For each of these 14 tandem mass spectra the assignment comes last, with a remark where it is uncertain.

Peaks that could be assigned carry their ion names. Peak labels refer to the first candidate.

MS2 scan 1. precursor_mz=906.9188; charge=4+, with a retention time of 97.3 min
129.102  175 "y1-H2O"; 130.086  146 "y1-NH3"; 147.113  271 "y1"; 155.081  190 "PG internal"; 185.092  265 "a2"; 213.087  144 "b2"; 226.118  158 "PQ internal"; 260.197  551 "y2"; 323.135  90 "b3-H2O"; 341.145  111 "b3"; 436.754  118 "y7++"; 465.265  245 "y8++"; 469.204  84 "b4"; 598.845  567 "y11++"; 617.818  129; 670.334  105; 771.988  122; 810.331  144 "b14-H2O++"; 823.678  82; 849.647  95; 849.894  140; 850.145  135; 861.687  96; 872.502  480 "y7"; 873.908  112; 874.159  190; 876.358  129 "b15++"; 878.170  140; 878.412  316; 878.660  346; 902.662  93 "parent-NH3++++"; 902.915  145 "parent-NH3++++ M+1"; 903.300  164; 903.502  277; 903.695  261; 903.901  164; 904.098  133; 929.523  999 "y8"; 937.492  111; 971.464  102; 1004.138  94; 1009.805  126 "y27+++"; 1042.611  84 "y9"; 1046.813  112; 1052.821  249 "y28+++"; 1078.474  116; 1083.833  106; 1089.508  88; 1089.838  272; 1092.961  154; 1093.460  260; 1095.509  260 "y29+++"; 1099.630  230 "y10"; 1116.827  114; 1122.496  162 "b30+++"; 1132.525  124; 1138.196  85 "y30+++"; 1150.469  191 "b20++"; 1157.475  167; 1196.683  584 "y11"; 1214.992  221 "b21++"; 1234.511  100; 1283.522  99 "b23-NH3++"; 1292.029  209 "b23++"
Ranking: {"DPQQEDFLQGRMPGNPYSSNEPGIGPLMRDIK + a calcium ion in place of two protons (+37.947 Da) (site open)": "toss-up"}

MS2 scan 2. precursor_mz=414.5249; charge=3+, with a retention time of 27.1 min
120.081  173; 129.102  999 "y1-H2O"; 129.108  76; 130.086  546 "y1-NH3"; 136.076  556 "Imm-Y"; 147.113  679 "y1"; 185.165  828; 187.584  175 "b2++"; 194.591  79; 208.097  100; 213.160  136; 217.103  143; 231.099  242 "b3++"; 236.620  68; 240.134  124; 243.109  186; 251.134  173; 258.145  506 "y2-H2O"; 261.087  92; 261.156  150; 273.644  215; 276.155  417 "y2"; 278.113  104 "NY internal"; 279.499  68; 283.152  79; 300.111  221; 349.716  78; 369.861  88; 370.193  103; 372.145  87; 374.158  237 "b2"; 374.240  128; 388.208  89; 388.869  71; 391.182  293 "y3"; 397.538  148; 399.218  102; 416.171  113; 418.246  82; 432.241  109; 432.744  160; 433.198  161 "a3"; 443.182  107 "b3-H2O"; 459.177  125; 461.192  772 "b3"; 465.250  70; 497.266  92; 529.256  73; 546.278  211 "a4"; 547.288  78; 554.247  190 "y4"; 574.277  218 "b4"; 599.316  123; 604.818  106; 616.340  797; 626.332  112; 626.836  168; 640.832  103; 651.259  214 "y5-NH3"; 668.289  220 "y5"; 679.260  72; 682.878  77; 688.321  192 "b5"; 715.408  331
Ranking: {"(cam)-C(cam)RSINYDEK": "likely"}

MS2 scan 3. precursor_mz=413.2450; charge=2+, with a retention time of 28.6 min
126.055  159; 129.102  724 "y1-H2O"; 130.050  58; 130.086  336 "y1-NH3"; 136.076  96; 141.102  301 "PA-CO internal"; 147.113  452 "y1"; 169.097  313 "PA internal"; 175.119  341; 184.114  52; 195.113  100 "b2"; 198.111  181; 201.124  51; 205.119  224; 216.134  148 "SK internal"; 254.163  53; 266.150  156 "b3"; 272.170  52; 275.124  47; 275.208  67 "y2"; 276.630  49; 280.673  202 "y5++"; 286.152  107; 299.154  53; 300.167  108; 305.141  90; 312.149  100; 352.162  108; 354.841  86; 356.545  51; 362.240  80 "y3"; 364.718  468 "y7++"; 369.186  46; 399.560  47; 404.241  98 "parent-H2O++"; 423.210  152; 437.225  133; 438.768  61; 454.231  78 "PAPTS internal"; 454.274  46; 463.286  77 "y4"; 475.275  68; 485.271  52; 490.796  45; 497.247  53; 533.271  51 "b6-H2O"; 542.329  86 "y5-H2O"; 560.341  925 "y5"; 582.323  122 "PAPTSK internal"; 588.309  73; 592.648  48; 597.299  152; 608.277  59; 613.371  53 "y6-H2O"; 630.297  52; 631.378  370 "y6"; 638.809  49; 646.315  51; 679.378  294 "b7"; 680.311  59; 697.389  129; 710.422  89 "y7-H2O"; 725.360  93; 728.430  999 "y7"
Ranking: {"PPAPTSKK": "near certain"}
Chemical formula: C37H64N10O11

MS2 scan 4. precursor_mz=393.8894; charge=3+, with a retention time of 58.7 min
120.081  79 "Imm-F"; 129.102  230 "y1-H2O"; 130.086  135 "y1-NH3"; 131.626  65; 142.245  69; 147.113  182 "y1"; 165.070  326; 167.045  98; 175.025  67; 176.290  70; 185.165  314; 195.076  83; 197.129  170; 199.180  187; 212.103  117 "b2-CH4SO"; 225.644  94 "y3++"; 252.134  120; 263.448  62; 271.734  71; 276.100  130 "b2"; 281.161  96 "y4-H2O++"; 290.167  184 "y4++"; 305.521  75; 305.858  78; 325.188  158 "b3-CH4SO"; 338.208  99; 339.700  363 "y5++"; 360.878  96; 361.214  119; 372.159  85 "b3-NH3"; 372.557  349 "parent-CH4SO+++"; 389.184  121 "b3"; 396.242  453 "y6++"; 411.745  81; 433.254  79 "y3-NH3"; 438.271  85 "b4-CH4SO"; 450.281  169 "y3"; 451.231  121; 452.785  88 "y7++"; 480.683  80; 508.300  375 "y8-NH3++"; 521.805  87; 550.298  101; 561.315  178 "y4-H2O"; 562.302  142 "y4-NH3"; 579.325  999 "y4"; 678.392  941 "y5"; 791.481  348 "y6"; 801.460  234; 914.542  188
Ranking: {"M(ox)QILVERFK": "near certain"}
Chemical formula: C53H90N14O14S

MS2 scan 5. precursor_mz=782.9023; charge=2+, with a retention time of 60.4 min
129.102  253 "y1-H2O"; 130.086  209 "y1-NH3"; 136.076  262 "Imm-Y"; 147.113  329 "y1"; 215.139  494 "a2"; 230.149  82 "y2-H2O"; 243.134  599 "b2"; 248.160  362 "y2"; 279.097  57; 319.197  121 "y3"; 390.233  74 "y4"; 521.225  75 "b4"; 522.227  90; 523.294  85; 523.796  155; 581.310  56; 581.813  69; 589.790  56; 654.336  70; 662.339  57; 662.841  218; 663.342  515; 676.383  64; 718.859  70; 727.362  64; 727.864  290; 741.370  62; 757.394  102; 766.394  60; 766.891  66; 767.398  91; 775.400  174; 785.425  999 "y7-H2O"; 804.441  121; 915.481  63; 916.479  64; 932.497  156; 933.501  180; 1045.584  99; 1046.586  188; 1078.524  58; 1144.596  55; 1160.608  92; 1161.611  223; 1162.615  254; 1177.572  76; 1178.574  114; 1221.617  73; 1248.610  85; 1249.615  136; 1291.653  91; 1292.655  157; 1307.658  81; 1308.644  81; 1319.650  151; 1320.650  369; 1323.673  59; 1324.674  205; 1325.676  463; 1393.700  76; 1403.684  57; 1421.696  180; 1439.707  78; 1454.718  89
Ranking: {"LEYDLQQREAATK": "near certain"}
Chemical formula: C67H109N19O24
Termini: one end was not made by the enzyme

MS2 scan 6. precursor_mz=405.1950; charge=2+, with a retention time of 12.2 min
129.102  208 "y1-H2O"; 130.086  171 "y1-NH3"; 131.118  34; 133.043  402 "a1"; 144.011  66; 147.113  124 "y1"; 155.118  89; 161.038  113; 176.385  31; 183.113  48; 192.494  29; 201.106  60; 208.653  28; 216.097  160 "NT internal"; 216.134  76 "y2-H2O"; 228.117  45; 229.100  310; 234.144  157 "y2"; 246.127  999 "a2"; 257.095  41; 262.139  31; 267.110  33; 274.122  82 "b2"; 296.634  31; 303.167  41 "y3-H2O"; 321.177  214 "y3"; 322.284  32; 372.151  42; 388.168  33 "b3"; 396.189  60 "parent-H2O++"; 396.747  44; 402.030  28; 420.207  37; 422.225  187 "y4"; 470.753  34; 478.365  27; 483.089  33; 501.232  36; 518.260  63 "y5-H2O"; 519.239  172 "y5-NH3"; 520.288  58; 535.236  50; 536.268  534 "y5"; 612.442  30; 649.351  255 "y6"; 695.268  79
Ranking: {"C(cam)LNTSSK": "near certain"}
Chemical formula: C31H56N10O13S
Termini: one end was not made by the enzyme

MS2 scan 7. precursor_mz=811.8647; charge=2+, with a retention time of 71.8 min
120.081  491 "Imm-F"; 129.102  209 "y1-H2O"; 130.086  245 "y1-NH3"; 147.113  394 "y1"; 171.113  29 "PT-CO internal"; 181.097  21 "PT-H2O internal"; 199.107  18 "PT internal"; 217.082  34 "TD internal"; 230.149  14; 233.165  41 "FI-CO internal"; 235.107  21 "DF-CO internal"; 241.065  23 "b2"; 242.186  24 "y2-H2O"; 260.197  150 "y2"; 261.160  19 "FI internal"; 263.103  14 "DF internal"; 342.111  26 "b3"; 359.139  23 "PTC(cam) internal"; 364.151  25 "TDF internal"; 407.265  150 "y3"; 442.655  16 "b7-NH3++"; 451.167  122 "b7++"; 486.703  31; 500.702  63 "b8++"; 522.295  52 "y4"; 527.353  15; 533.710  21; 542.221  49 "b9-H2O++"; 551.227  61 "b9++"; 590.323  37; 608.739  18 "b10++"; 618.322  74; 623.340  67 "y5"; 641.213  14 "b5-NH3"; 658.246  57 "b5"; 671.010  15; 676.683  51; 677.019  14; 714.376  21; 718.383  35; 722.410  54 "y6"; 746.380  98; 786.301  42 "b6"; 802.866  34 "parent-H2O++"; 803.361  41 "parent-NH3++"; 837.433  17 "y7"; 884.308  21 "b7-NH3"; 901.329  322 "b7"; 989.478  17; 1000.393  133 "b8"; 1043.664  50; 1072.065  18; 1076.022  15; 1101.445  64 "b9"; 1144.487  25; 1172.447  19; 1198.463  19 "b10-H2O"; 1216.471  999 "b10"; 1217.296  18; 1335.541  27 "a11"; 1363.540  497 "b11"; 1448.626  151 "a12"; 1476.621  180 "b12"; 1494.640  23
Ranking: {"C(pyrocam)PTC(cam)RQDVTDFIK": "likely"}

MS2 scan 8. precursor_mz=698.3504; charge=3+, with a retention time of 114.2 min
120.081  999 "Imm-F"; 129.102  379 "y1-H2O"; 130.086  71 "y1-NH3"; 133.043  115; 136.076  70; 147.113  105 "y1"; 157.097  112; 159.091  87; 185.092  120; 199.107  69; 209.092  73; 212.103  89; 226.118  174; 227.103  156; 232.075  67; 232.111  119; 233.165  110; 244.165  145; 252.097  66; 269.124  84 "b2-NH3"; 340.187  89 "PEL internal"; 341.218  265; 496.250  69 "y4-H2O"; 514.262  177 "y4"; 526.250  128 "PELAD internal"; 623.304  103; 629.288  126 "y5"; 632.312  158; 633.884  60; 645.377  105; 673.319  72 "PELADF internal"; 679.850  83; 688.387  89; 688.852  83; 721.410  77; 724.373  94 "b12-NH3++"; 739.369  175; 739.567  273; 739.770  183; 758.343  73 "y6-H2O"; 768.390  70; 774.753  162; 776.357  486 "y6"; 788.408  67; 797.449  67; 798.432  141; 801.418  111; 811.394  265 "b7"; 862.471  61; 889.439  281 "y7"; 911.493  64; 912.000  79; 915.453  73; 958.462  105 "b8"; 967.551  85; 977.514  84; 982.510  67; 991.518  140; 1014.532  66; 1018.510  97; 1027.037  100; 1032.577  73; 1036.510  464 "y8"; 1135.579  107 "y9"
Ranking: {"(carb)-NKPELADFVFIFDHTEK": "likely"}

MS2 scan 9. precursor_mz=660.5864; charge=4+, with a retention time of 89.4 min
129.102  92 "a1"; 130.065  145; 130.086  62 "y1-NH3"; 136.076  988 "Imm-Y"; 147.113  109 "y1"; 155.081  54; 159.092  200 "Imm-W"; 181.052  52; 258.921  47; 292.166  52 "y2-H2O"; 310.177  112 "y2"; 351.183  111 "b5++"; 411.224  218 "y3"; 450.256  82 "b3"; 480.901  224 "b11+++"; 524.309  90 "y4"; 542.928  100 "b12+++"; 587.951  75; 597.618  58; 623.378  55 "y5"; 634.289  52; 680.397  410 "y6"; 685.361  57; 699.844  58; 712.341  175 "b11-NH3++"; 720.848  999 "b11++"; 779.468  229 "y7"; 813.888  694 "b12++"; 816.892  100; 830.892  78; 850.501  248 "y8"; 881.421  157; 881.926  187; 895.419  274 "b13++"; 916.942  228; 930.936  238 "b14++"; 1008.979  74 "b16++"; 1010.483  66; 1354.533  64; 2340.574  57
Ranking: {"(carb)-IRHHNYARSFDWYAVGVLTYK": "toss-up"}

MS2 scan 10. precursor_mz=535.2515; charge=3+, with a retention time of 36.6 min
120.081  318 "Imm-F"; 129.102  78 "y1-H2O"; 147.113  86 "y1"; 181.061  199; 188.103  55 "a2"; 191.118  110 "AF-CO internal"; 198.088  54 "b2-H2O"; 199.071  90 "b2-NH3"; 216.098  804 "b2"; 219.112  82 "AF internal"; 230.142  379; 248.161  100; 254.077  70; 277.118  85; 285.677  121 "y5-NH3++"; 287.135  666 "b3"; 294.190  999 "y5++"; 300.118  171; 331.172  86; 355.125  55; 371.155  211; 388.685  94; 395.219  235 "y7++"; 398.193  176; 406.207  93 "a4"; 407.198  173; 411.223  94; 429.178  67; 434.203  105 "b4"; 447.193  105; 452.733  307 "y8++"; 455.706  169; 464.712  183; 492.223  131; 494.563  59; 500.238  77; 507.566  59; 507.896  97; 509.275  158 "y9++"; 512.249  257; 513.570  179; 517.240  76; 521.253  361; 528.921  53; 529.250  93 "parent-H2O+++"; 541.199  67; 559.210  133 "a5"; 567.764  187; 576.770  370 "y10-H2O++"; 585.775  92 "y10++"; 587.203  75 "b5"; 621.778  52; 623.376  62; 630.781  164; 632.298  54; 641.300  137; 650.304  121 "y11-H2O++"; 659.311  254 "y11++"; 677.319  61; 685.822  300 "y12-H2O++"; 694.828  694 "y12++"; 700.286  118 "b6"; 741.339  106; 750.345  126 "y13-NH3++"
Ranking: {"SQAFELDSDARRGK plus an aluminium ion in place of three protons (+23.958 Da), site not determined": "very likely"}

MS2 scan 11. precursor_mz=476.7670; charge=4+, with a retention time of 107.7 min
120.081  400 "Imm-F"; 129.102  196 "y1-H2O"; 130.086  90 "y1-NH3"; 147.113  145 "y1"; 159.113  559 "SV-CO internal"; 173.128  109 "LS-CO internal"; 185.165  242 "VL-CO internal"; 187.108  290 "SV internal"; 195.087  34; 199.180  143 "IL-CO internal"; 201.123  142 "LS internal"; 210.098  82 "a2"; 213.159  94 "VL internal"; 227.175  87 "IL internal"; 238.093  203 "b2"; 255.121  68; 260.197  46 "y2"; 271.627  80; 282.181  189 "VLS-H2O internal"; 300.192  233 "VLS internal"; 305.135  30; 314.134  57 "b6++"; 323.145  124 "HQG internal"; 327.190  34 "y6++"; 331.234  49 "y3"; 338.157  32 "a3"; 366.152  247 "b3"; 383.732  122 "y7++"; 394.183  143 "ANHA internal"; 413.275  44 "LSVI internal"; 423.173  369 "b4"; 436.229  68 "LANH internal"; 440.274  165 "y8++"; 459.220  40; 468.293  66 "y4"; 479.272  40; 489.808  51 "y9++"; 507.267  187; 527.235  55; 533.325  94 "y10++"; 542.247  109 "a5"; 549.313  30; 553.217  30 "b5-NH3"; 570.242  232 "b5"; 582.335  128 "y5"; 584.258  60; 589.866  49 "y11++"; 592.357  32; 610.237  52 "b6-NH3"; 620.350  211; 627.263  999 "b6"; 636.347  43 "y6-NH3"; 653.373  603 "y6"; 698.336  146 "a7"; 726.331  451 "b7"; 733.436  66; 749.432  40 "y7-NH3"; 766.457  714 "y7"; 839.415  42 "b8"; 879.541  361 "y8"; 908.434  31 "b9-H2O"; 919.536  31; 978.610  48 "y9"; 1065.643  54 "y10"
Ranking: {"(carb)-GHQGFGVLSVILANHAIK": "very likely"}
Chemical formula: C86H138N26O23

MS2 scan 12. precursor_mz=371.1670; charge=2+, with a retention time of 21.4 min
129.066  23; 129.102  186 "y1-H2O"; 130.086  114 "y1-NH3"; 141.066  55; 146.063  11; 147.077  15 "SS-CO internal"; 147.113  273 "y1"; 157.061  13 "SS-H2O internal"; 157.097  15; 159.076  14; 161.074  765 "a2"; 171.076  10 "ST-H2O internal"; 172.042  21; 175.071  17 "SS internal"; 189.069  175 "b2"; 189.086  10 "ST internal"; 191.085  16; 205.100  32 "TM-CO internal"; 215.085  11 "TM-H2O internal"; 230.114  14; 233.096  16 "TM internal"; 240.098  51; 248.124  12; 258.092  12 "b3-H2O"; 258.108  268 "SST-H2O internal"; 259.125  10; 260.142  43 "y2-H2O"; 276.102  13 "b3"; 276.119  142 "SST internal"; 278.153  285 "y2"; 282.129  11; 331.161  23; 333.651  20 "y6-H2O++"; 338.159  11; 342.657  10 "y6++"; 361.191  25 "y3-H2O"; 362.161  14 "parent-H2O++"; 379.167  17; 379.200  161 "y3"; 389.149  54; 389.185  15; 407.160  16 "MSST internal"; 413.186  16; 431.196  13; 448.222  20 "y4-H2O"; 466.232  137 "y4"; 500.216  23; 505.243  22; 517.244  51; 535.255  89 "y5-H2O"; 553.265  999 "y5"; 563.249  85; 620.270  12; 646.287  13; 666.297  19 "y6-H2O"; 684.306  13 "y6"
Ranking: {"GMSSTMK": "near certain"}
Chemical formula: C28H52N8O11S2
Termini: one end was not made by the enzyme

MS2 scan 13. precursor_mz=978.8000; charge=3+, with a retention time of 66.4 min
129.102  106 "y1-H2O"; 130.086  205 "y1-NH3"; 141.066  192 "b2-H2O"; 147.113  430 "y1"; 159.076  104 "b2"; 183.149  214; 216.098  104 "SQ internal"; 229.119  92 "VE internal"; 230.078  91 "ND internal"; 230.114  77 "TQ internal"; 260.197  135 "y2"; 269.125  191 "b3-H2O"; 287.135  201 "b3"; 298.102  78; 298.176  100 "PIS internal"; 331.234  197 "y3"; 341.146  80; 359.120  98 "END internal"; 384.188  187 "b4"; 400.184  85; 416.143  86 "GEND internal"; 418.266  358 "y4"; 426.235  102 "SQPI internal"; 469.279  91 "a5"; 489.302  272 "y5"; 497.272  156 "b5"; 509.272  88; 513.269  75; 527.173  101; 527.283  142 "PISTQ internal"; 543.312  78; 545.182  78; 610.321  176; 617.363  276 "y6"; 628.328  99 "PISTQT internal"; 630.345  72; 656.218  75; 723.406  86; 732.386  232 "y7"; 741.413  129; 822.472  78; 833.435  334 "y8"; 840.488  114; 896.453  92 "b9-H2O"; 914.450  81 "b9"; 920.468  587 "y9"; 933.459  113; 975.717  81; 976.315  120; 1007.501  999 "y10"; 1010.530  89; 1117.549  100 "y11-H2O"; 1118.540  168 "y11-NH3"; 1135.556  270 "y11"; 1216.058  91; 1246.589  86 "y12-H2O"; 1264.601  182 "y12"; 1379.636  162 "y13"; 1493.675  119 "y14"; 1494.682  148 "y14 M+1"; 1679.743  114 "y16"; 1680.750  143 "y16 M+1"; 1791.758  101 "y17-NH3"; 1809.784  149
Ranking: {"ASQPISTQTLVEGENDEQSSTDQASAIK": "near certain"}
Chemical formula: C119H196N34O52
Termini: one end was not made by the enzyme

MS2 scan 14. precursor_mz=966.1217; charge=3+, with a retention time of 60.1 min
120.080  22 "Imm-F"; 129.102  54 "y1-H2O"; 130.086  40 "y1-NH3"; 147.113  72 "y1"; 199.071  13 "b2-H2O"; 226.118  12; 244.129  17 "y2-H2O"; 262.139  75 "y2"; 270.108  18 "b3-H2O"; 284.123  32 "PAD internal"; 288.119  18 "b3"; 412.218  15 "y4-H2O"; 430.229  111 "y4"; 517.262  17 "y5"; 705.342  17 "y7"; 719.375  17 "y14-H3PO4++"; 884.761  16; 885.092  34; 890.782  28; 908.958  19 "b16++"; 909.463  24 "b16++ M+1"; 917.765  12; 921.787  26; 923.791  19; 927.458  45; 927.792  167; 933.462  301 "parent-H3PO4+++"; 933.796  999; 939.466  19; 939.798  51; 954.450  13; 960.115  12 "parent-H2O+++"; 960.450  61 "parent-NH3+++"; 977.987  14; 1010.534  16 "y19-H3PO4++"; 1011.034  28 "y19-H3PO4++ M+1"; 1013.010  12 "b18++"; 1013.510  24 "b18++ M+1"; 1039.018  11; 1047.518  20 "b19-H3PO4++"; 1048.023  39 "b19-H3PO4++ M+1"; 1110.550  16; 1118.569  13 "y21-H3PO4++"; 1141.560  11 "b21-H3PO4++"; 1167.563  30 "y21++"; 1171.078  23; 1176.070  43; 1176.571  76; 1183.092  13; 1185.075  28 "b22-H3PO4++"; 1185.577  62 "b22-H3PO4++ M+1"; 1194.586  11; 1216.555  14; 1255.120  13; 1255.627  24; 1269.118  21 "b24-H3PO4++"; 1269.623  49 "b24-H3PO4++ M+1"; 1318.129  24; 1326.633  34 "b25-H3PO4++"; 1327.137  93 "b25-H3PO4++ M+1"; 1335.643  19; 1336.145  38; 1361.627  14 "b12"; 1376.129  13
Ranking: {"ESAFQSEPRISESLVRHAS(ph)TSSPADK": "likely", "ESAFQSEPRISES(ph)LVRHASTSSPADK": "long shot"}
Same sequence; the site is what is uncertain.

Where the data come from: The peptides come from proteins digested with trypsin. Mass spectrometer: Orbitrap Exploris 480. Fragmentation method: HCD.